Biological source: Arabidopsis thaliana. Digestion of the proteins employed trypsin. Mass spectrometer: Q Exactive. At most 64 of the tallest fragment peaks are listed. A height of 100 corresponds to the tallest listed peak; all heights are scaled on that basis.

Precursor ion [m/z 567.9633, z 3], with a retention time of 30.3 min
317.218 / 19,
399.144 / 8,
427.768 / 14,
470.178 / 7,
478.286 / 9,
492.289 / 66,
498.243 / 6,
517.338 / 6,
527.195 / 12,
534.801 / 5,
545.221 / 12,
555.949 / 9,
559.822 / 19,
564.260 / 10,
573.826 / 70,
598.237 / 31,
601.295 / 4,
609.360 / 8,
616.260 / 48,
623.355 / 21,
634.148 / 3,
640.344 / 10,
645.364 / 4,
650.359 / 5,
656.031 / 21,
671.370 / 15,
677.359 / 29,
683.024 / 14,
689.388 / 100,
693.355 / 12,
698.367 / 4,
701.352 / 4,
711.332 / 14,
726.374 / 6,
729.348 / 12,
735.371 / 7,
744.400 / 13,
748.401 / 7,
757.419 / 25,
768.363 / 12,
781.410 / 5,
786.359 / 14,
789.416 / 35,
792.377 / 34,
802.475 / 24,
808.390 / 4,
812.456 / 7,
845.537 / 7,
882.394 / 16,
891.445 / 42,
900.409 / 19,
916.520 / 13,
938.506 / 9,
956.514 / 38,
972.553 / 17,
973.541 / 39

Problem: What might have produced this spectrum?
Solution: QSAEEAIGNLN(deam)GTVIGK
Reliability: 0.98

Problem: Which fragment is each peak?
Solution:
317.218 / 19 y3,
399.144 / 8 b4-NH3,
427.768 / 14 ?,
470.178 / 7 ?,
478.286 / 9 ?,
492.289 / 66 ?,
498.243 / 6 ?,
517.338 / 6 y5,
527.195 / 12 ?,
534.801 / 5 y11-H2O 2+,
545.221 / 12 b5,
555.949 / 9 ?,
559.822 / 19 ?,
564.260 / 10 ?,
573.826 / 70 ?,
598.237 / 31 ?,
601.295 / 4 ?,
609.360 / 8 ?,
616.260 / 48 b6,
623.355 / 21 ?,
634.148 / 3 ?,
640.344 / 10 ?,
645.364 / 4 ?,
650.359 / 5 ?,
656.031 / 21 ?,
671.370 / 15 y7-H2O,
677.359 / 29 ?,
683.024 / 14 ?,
689.388 / 100 y7,
693.355 / 12 ?,
698.367 / 4 ?,
701.352 / 4 a7,
711.332 / 14 b7-H2O,
726.374 / 6 ?,
729.348 / 12 b7,
735.371 / 7 y15-NH3 2+,
744.400 / 13 ?,
748.401 / 7 ?,
757.419 / 25 ?,
768.363 / 12 b8-H2O,
781.410 / 5 ?,
786.359 / 14 b8,
789.416 / 35 ?,
792.377 / 34 ?,
802.475 / 24 y8,
808.390 / 4 ?,
812.456 / 7 ?,
845.537 / 7 ?,
882.394 / 16 b9-H2O,
891.445 / 42 ?,
900.409 / 19 b9,
916.520 / 13 y9,
938.506 / 9 ?,
956.514 / 38 y10-NH3,
972.553 / 17 ?,
973.541 / 39 y10

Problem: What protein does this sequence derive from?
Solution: Polyadenylate-binding protein RBP47A (RBP47A, F4I3B3), residues 373 to 389 (not unique: other genes encoding it, 3).